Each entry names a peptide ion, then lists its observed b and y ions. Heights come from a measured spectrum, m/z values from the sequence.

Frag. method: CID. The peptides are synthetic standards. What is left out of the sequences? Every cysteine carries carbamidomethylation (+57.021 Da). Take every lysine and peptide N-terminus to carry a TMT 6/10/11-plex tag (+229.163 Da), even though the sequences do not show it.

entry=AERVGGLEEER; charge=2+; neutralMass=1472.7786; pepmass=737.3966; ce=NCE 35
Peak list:
'301.207': 698 b(1)
'304.162': 6743 y(2)
'400.235': 465 b(6)^2
'430.250': 2094 b(2)
'433.204': 2559 y(3)
'456.777': 465 b(7)^2
'521.298': 1628 b(8)^2
'522.775': 3022 y(9)^2
'562.247': 465 y(4)
'586.351': 3489 b(3)
'587.297': 930 y(10)^2
'650.341': 6279 b(10)^2
'675.331': 465 y(5)
'685.419': 698 b(4)
'789.374': 1628 y(7)
'799.462': 233 b(6)
'888.442': 3022 y(8)
'912.546': 930 b(7)
'1041.589': 5347 b(8)
'1044.543': 1395 y(9)
'1170.632': 10000 b(9)
'1173.586': 465 y(10)
'1299.674': 5581 b(10)

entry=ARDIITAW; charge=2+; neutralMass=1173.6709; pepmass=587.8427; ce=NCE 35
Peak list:
'205.097': 1899 y(1)
'276.134': 900 y(2)
'301.207': 300 b(1)
'343.213': 1000 b(4)^2
'377.182': 400 y(3)
'399.755': 1400 b(5)^2
'437.743': 100 y(7)^2
'450.279': 4299 b(6)^2
'457.308': 600 b(2)
'485.798': 10000 b(7)^2
'490.266': 1400 y(4)
'572.335': 4700 b(3)
'603.350': 500 y(5)
'685.419': 600 b(4)
'718.377': 200 y(6)
'798.503': 1700 b(5)
'874.478': 200 y(7)
'899.551': 1000 b(6)
'970.588': 2300 b(7)

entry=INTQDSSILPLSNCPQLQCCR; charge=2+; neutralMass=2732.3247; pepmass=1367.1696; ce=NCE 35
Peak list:
'495.180': 189 y(3)
'558.345': 378 b(3)
'623.239': 378 y(4)
'686.403': 755 b(4)
'736.323': 378 y(5)
'766.842': 378 y(12)^2
'801.430': 3774 b(5)
'864.381': 566 y(6)
'879.926': 378 y(14)^2
'888.462': 944 b(6)
'961.434': 1698 y(7)
'975.494': 2264 b(7)
'1088.578': 3020 b(8)
'1121.465': 1510 y(8)
'1139.025': 189 y(19)^2
'1201.663': 6040 b(9)
'1235.508': 1132 y(9)
'1298.715': 189 b(10)
'1322.540': 2830 y(10)
'1411.799': 378 b(11)
'1435.624': 189 y(11)
'1498.831': 378 b(12)
'1532.677': 10000 y(12)
'1612.874': 566 b(13)
'1645.761': 2642 y(13)
'1758.845': 566 y(14)
'1772.905': 378 b(14)
'1845.877': 566 y(15)
'1869.958': 189 b(15)
'1932.909': 2830 y(16)

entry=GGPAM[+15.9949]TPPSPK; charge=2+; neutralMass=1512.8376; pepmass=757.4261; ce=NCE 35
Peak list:
'287.192': 400 b(1)
'344.213': 700 b(2)
'376.276': 2600 y(1)
'377.737': 700 y(5)^2
'473.328': 10000 y(2)
'512.303': 1400 b(4)
'560.361': 4800 y(3)
'585.823': 500 y(9)^2
'614.334': 300 y(10)^2
'657.413': 2500 y(4)
'659.338': 2600 b(5)
'760.386': 100 b(6)
'855.514': 2500 y(6)
'857.439': 400 b(7)
'1002.549': 400 y(7)
'1041.524': 3000 b(9)
'1170.639': 400 y(9)
'1227.661': 400 y(10)